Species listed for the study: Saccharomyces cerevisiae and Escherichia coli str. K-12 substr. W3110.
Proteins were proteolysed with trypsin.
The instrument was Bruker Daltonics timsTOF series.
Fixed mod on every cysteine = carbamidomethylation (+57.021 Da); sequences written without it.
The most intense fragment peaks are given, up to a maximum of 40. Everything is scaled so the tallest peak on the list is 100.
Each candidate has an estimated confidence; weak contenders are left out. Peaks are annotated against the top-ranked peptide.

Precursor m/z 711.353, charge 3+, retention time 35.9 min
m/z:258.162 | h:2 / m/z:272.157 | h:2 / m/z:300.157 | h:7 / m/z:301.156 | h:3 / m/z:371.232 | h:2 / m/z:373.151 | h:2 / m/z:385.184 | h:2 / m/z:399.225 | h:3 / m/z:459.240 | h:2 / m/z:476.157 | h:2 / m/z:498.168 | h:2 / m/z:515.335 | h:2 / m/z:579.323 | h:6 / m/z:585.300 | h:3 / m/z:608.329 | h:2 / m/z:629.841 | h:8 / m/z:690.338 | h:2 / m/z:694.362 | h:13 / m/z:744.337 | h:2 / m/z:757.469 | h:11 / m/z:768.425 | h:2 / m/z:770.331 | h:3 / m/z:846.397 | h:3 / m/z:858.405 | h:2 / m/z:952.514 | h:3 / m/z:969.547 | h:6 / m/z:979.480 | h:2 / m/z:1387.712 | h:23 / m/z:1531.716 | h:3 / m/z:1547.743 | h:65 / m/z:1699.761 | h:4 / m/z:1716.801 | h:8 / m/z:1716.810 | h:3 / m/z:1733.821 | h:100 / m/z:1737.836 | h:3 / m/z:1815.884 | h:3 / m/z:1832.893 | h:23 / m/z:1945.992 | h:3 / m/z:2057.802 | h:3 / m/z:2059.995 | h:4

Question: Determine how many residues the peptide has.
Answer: The peptide is 18 residues long.

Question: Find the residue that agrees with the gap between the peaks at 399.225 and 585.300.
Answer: Subtraction gives 186.075, which matches the residue mass of tryptophan (W) (186.079).

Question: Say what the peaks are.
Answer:
y4: 515.335
y6: 757.469
y8: 969.547
y10++: 579.323
y11++: 629.841
y12: 1387.712
y12++: 694.362
y13: 1547.743
y14: 1733.821
y15: 1832.893
y16: 1945.992
b3: 300.157
b4: 399.225
b5: 585.300
b17++: 979.480
y8-NH3: 952.514
y14-NH3: 1716.801
y14-H2O++: 858.405
y15-NH3: 1815.884
a3: 272.157
a4: 371.232
internal WCE: 476.157

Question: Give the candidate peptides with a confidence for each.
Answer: ADLVWCETSTPDLELARR - 0.99

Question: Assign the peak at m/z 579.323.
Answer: m/z: 579.323 | Ion: y10++ | Description: the last 10 residues (STPDLELARR), charge 2+

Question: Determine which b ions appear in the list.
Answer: b3, b4, b5 and b17.

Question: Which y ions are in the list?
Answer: y4, y6, y8, y10, y11, y12, y13, y14, y15 and y16.

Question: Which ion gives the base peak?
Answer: The peak at m/z 1733.821 belongs to y14, i.e. the last 14 residues (WCETSTPDLELARR), charge 1+.